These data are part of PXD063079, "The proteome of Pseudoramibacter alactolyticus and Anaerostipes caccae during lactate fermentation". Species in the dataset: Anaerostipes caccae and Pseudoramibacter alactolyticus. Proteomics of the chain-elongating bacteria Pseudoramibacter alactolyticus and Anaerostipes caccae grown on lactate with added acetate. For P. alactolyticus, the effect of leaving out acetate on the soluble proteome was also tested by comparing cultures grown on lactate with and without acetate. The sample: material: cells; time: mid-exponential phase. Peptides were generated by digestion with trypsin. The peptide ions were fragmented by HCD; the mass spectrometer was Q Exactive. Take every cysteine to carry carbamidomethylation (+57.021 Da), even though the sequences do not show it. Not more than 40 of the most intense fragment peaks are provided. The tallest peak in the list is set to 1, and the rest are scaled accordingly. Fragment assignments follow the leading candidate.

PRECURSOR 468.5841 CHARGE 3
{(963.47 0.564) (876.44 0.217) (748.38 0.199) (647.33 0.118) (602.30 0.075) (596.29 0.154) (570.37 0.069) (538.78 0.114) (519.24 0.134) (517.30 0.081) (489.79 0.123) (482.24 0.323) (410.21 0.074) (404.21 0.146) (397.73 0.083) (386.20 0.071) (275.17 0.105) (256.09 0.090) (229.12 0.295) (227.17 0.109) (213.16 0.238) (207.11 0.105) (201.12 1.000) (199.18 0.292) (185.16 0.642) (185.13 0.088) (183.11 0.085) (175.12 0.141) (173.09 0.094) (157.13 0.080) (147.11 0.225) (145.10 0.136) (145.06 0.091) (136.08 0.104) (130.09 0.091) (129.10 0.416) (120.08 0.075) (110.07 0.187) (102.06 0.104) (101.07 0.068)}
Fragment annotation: [(147.11, "y1+"), (275.17, "y3+"), (404.21, "y4+"), (519.24, "y5+"), (647.33, "y6+"), (748.38, "y7+"), (410.21, "y8++"), (876.44, "y9+"), (963.47, "y10+"), (482.24, "y10++"), (538.78, "y11++"), (596.29, "y12++"), (213.16, "b2+"), (129.10, "y1-H2O+"), (130.09, "y1-NH3+"), (201.12, "y2-NH3+"), (386.20, "y4-H2O+"), (185.16, "a2+"), (145.06, "internal SG"), (145.10, "internal AT-CO"), (173.09, "internal AT"), (229.12, "internal LD"), (102.06, "imm. E")]
Assignment: VLDISGATKDEGAK
Confidence: 0.99
Mods: none; Calculated monoisotopic mass: 1402.7304 Da; Share of listed intensity explained: 75%; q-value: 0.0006; Observed mass: 1402.730 Da